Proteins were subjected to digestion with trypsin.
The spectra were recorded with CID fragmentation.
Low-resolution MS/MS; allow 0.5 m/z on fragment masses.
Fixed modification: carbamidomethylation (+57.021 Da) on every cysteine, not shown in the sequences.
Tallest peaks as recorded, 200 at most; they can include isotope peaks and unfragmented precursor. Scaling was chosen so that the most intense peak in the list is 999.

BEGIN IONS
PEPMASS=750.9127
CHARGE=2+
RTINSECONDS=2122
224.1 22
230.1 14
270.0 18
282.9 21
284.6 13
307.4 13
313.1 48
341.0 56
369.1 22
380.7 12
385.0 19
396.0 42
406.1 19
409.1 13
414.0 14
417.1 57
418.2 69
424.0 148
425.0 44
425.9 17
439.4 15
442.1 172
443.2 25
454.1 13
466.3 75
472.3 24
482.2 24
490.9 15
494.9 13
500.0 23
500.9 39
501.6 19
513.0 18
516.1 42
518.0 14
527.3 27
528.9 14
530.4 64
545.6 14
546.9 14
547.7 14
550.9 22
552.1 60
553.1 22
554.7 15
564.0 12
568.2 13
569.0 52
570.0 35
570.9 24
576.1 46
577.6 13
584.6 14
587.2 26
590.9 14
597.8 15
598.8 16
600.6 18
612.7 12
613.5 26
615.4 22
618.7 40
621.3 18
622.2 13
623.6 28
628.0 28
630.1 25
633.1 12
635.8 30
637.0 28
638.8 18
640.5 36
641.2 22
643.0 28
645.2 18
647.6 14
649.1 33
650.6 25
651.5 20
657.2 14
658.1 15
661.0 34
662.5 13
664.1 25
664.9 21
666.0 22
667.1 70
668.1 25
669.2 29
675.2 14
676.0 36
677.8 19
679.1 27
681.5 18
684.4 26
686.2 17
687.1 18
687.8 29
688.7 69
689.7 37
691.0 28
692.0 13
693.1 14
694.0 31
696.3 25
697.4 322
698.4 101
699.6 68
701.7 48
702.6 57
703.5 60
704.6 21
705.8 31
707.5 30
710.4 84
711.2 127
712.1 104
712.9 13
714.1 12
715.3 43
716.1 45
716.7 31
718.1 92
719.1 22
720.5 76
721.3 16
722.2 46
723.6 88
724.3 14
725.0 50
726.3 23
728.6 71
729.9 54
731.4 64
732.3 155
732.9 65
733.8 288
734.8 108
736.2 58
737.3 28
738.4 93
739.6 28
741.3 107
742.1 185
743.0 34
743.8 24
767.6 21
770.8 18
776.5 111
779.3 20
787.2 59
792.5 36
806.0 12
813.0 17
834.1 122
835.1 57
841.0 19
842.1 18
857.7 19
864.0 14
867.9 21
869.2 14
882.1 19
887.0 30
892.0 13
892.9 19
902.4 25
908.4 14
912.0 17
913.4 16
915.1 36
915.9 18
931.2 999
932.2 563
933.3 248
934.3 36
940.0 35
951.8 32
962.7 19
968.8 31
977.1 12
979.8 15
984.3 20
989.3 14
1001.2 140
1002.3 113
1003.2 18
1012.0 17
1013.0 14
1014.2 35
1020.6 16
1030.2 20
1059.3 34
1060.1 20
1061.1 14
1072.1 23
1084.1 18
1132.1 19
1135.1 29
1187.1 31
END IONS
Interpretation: [Gln->pyro-Glu]-QSAATKPPPAPSPLR - 99%
Calculated monoisotopic mass: 1499.8096 Da
Precursor error: +0.8 ppm
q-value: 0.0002
Precursor neutral mass: 1499.811 Da
Interpreted peaks:
- y5, 569.0
- y8, 834.1
- y9, 931.2
- b4, 341.0
- b5, 442.1
- b7, 667.1
- b5-H2O, 424.0
- b7-H2O, 649.1
- b5+i, 443.2
- b7+i, 668.1
- y8+i, 835.1